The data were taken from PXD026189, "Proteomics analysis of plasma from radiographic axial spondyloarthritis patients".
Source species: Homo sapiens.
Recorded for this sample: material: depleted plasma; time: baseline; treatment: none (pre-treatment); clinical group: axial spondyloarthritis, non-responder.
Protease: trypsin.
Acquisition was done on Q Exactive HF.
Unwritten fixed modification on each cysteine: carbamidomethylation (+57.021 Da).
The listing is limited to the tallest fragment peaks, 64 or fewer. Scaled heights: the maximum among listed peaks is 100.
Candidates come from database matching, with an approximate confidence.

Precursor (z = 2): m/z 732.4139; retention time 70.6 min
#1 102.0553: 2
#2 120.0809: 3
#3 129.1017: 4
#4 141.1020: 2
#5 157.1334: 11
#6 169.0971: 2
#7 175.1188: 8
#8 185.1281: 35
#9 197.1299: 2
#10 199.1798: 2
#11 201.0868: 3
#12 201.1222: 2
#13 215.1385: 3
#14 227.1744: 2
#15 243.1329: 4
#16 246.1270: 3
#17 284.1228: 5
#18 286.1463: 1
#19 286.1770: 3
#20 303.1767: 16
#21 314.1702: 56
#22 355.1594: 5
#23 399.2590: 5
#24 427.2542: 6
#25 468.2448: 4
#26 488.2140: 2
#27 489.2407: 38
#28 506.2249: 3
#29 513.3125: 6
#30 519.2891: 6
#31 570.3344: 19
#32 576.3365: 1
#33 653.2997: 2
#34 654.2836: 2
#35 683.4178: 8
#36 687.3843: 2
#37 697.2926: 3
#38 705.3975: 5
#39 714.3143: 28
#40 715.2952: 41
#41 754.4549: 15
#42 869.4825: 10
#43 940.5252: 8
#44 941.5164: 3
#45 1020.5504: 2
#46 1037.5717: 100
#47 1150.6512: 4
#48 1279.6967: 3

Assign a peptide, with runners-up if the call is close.
LAELPADALGPLQR
Certainty: 0.99
Lower-ranked matches: none

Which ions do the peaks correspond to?
imm. E: 102.0553
int(PA-CO): 141.1020
a2: 157.1334
int(PA): 169.0971
y1: 175.1188
b2: 185.1281
int(AE): 201.0868
int(EL-CO): 215.1385
int(EL): 243.1329
int(PAD): 284.1228
a3: 286.1770
y2: 303.1767
b3: 314.1702
int(PADA): 355.1594
a4: 399.2590
b4: 427.2542
int(PADAL): 468.2448
y4: 513.3125
y10²⁺: 519.2891
y5: 570.3344
y6: 683.4178
y7: 754.4549
y8: 869.4825
y9: 940.5252
y10-NH3: 1020.5504
y10: 1037.5717
y11: 1150.6512
y12: 1279.6967